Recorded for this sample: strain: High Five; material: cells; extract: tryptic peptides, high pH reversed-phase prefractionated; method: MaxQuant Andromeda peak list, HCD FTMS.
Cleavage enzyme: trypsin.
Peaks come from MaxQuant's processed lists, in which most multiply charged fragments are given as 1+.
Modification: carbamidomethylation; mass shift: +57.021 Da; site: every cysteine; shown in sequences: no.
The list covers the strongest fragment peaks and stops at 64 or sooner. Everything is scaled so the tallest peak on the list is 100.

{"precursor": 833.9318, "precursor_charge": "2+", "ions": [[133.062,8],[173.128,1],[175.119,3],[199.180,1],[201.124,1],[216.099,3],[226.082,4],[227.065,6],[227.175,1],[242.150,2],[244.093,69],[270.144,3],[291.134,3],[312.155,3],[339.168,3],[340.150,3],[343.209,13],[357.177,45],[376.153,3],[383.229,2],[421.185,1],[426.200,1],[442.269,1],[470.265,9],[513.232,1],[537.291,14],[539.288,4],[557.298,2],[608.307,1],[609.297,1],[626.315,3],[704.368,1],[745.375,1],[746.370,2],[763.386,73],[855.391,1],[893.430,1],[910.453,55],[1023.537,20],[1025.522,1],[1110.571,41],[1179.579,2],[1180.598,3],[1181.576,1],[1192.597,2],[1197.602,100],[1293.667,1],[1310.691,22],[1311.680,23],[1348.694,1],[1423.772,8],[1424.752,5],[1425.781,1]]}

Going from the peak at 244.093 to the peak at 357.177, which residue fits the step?
gap=113.084; residue=leucine or isoleucine (L/I); residue mass=113.084

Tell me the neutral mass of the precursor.
Applying (m/z − 1.00728) × 2 yields 1665.849 Da.

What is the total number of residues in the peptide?
Residue count: 15.

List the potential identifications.
* DQLLSSLFPEGHPAR (confidence 0.99)

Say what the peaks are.
y1 175.119
y3 343.209
y5 537.291
y7 763.386
y8 910.453
y9 1023.537
y10 1110.571
y11 1197.602
y12 1310.691
y13 1423.772
b2 244.093
b3 357.177
b4 470.265
b5 557.298
y7-H2O 745.375
y8-NH3 893.430
y12-NH3 1293.667
b2-H2O 226.082
b2-NH3 227.065
b3-H2O 339.168
b3-NH3 340.150
b5-H2O 539.288
b6-H2O 626.315
a2 216.099
a4 442.269
LS-CO internal 173.128
LL-CO internal 199.180
LS internal 201.124
LL internal 227.175
QL internal 242.150
PEGH internal 421.185

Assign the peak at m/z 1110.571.
The signal at m/z 1110.571 corresponds to y10, namely the last 10 residues (SLFPEGHPAR), charge 1+.

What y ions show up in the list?
y1, y3, y5, y7, y8, y9, y10, y11, y12 and y13.

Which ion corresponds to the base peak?
m/z: 1197.602 | Ion: y11 | Description: the last 11 residues (SSLFPEGHPAR), charge 1+